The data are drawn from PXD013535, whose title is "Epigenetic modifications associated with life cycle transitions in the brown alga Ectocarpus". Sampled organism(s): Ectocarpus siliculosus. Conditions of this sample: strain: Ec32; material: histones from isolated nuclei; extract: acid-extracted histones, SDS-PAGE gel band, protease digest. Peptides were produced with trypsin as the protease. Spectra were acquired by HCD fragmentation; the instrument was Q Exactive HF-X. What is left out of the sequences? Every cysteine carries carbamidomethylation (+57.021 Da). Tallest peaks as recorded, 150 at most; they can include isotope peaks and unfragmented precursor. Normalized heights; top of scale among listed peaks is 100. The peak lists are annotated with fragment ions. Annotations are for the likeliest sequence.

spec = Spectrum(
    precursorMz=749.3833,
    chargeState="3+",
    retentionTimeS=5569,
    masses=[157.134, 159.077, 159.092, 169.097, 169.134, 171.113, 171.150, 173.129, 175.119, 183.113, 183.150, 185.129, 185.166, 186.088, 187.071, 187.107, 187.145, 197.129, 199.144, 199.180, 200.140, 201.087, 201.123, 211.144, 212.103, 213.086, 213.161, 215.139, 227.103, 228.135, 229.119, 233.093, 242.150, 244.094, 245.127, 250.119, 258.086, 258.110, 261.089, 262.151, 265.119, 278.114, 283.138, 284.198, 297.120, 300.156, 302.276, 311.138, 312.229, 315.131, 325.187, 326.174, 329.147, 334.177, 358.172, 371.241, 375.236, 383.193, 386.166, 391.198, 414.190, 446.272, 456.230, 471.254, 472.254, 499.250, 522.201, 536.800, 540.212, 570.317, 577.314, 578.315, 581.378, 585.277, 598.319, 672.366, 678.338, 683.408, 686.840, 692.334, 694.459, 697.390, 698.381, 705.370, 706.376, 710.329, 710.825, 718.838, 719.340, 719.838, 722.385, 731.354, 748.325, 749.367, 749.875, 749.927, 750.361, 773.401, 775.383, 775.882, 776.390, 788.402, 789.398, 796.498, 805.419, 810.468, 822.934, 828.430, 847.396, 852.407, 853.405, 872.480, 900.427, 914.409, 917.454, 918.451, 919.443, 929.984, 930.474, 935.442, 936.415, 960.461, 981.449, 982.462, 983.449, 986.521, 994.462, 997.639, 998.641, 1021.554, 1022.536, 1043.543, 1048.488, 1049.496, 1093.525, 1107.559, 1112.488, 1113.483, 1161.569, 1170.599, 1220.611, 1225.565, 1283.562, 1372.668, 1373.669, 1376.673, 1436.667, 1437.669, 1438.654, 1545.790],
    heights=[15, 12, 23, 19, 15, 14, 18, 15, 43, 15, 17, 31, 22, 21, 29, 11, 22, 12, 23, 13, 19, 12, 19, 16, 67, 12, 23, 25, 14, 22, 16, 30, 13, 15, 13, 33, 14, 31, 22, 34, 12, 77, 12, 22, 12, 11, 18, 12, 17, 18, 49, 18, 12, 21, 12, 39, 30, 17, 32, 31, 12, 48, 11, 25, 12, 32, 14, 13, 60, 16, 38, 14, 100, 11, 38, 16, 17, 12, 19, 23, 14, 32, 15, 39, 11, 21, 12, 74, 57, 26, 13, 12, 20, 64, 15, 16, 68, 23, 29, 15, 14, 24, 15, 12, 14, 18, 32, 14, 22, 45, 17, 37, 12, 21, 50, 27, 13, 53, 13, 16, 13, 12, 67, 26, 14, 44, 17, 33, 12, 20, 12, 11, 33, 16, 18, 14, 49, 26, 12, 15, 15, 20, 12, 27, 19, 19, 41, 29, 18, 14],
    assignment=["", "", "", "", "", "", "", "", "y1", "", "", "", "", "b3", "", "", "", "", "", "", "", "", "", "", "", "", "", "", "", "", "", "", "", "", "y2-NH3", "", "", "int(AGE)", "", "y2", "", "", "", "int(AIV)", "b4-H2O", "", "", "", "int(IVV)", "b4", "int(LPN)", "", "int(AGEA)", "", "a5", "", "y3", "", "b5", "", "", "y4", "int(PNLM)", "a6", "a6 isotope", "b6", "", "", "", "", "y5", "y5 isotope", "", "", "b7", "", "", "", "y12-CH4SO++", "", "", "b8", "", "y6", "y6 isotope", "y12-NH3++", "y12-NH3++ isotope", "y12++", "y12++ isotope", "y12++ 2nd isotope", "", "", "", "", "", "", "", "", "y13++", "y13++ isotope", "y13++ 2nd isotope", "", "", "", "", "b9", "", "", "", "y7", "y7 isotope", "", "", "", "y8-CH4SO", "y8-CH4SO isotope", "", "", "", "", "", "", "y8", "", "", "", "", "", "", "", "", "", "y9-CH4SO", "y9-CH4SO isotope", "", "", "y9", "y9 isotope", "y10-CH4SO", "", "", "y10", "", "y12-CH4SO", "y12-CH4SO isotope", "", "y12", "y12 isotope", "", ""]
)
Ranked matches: {"GAGEAIVVLPNLMEM[Oxidation]QMALSR": 0.99}
PTMs: oxidation on M15
Molecular formula: C95H164N26O30S3
Precursor mass error: +0.5 ppm
Matched intensity: 40%
Residues the ladder does not order: G1-G3, P10-N11